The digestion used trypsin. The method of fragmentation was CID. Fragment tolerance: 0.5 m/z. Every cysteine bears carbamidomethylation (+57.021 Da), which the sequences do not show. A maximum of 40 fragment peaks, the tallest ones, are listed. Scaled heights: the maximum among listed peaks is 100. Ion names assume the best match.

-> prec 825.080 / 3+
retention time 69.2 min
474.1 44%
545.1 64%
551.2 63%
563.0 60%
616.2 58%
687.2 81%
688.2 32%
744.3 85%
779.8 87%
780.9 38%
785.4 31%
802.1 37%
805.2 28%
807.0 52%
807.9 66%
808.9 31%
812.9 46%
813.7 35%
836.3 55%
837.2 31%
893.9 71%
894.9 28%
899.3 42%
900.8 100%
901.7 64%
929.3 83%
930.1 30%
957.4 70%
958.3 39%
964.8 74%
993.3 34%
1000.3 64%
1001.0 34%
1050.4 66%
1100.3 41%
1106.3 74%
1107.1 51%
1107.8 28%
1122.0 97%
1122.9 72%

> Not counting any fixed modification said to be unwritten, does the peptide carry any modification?
No modifications to list.

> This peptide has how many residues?
23 residues.

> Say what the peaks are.
474.1 is y4+; 545.1 is y5+; 616.2 is y6+; 687.2 is y7+; 744.3 is y14++; 779.8 is y15++; 836.3 is y16++; 900.8 is y17++; 957.4 is y18++; 993.3 is y19++; 1122.0 is y21++; 1100.3 is b10+; 893.9 is b16++; 929.3 is b17++; 964.8 is b18++; 1000.3 is b19++; 1106.3 is b21++; 688.2 is y7+ isotope

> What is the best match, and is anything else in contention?
  TEEEAIELANDTHYGLAAAVLSR (0.99)